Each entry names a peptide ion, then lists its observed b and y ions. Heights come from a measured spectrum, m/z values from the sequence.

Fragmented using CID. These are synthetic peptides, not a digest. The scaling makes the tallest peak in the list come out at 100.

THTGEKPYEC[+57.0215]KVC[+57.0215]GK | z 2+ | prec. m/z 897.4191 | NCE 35
340.162	11	b3+
364.165	12	y3+
397.183	1	b4+
440.704	1	y7++
526.226	19	b5+
570.762	3	y9++
591.328	4	y5+
634.810	3	y10++
654.321	16	b6+
666.306	2	b11++
715.840	9	b12++
727.842	4	y12++
751.359	18	y6+
751.373	18	b7+
778.366	34	y13++
795.856	13	b13++
824.366	21	b14++
880.402	24	y7+
914.437	4	b8+
1043.465	16	y8+
1043.479	16	b9+
1140.518	100	y9+
1203.510	4	b10+
1268.613	18	y10+
1331.605	10	b11+
1430.673	10	b12+
1454.677	16	y12+
1555.724	14	y13+
1647.725	1	b14+

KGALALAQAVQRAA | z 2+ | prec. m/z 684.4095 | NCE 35
257.161	2	b3+
313.205	4	b7++
317.193	5	y3+
370.245	7	b4+
372.212	1	y7++
377.235	2	b8++
441.282	13	b5+
445.252	11	y4+
462.287	1	b10++
464.272	1	y9++
526.317	12	b11++
544.320	13	y5+
554.366	18	b6+
556.333	1	y11++
604.367	47	b12++
615.357	18	y6+
620.362	3	y13++
625.403	29	b7+
639.886	100	b13++
743.416	29	y7+
753.462	7	b8+
814.453	53	y8+
824.499	9	b9+
923.567	11	b10+
927.537	37	y9+
998.574	26	y10+
1051.626	6	b11+
1111.658	7	y11+
1182.695	5	y12+
1207.727	1	b12+
1239.717	15	y13+
1278.764	1	b13+

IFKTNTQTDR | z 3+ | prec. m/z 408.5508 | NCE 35
145.577	1	y2++
175.119	2	y1+
195.131	1	b3++
196.100	1	y3++
260.130	1	y4++
261.160	10	b2+
290.146	1	y2+
302.676	1	b5++
310.654	3	y5++
353.200	2	b6++
389.255	1	b3+
391.194	18	y3+
417.229	2	b7++
418.199	1	y7++
467.753	1	b8++
482.246	100	y8++
490.302	1	b4+
519.252	5	y4+
525.267	2	b9++
555.781	71	y9++
604.345	2	b5+
620.300	1	y5+
705.393	1	b6+
734.343	1	y6+
833.452	1	b7+
835.390	2	y7+

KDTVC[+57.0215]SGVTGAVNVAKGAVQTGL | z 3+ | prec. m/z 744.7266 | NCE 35
222.626	1	b4++
244.129	1	b2+
290.171	8	y3+
345.177	2	b3+
346.158	1	b6++
387.229	2	y8++
418.230	12	y4+
424.203	1	b8++
444.245	1	b4+
472.282	3	y10++
503.237	2	b10++
517.298	12	y5+
529.304	4	y11++
538.756	5	b11++
588.290	8	b12++
588.335	8	y6+
604.276	4	b5+
614.356	37	y13++
645.311	21	b13++
645.357	21	y7+
691.308	9	b6+
693.391	6	y15++
694.846	70	b14++
730.364	22	b15++
748.329	1	b7+
771.436	1	y17++
773.452	8	y8+
794.412	26	b16++
844.489	14	y9+
847.398	3	b8+
858.441	64	b18++
894.967	4	y19++
907.975	100	b19++
943.557	6	y10+
944.501	2	y20++
948.445	3	b9+
972.004	70	b20++
1005.467	2	b10+
1022.528	12	b21++
1051.039	10	b22++
1057.600	7	y11+
1076.504	3	b11+
1156.668	2	y12+
1175.573	2	b12+
1227.706	6	y13+
1289.615	1	b13+
1385.775	1	y15+
1388.684	1	b14+
1459.721	1	b15+
1644.837	1	b17+

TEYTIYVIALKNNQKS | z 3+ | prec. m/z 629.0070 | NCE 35
231.098	65	b2+
234.145	1	y2+
359.696	1	y6++
362.203	1	y3+
394.161	11	b3+
416.238	4	y7++
451.756	4	y8++
476.246	1	y4+
495.209	8	b4+
508.298	6	y9++
557.833	7	y10++
590.289	15	y5+
608.293	9	b5+
639.364	29	y11++
648.366	1	b11++
695.906	28	y12++
705.387	1	b12++
718.384	6	y6+
746.430	100	y13++
762.409	2	b13++
771.356	3	b6+
826.438	3	b14++
831.468	5	y7+
870.424	2	b7+
890.486	2	b15++
892.483	29	y15++
902.505	4	y8+
983.508	1	b8+
1015.589	3	y9+
1054.546	4	b9+
1114.658	1	y10+
1167.630	1	b10+
1277.721	1	y11+
1295.725	1	b11+
1523.810	1	b13+

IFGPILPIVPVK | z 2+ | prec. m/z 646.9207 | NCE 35
246.181	1	y2+
261.160	18	b2+
318.181	8	b3+
326.723	1	y6++
343.234	67	y3+
383.265	1	y7++
415.234	3	b4+
439.807	1	y8++
442.302	8	y4+
488.334	43	y9++
516.844	82	y10++
528.318	27	b5+
555.386	1	y5+
590.379	11	y11++
641.402	5	b6+
652.439	52	y6+
738.455	1	b7+
765.523	28	y7+
851.539	4	b8+
878.607	4	y8+
950.607	58	b9+
975.660	24	y9+
1032.682	100	y10+
1047.660	1	b10+
1146.729	4	b11+
1179.750	2	y11+